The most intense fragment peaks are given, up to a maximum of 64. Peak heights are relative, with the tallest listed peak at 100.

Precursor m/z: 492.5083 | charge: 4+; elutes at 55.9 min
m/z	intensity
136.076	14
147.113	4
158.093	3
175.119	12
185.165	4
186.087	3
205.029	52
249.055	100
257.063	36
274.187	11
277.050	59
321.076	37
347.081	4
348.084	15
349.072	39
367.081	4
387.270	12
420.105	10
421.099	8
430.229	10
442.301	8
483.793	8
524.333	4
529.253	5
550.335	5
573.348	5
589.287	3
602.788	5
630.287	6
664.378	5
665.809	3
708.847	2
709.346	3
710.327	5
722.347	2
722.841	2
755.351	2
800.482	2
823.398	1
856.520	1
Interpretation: KDAQSNAARDFVNYLVR
Certainty: very likely
Modifications: none
Chemical formula: C85H135N27O27
Bond coverage: 7 of 16
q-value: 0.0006
Organism: Mus musculus
Residues whose order the peaks leave open: K1-D10
Peak labels:
mz,ion
175.119,y1
274.187,y2
387.270,y3
550.335,y4
664.378,y5
529.253,b10^2+
602.788,b11^2+
709.346,b13^2+
158.093,y1-NH3
136.076,imm Y

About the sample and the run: Sample origin: Mus musculus. Experimental condition: material: nuclear extract; extract: GFP-trap immunoprecipitate. Protease for the digest: trypsin. Setup: Q Exactive HF-X, HCD.